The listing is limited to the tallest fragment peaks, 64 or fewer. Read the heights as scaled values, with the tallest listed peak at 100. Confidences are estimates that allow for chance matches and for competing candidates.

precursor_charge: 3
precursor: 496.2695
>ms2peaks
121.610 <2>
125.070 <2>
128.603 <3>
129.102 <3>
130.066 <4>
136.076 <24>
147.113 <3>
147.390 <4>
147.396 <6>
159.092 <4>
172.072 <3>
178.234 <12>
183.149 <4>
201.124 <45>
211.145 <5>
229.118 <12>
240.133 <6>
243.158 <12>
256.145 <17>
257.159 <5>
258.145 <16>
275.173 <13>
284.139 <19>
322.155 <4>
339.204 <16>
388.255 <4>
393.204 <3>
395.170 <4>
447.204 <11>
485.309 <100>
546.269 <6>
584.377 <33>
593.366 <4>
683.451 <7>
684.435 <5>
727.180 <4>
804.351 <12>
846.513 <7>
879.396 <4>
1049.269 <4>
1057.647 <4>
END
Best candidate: DLEPWYVVPLQK
Match confidence: firm, 99%
Not ruled out: none
Modified residues: none; Precursor mass error: -0.1 ppm; Matched intensity: 83%; Backbone bonds with an ion: 8 of 11; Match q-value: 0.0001; Neutral mass: 1485.787 Da; Residues whose order the peaks leave open: D1-L2, E3-W5
What each peak is:
y1: 147.113
y2: 275.173
y3: 388.255
y4: 485.309
y4^2+: 243.158
y5: 584.377
y6: 683.451
y7: 846.513
b2: 229.118
b6: 804.351
y1-H2O: 129.102
y2-H2O: 257.159
y2-NH3: 258.145
a2: 201.124
PL-CO internal: 183.149
PL internal: 211.145
PW-CO internal: 256.145
PW internal: 284.139
PLQ internal: 339.204
PWY internal: 447.204
PWYV internal: 546.269
imm(Y): 136.076
imm(W): 159.092

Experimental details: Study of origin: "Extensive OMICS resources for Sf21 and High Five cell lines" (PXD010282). Species listed for the study: Spodoptera frugiperda and Trichoplusia ni. Conditions of this sample: strain: High Five; material: cells; extract: tryptic peptides, high pH reversed-phase prefractionated; method: MaxQuant Andromeda peak list, HCD FTMS. Digested with trypsin. Processing: isotope clusters collapsed and converted to charge 1; other peaks left as measured.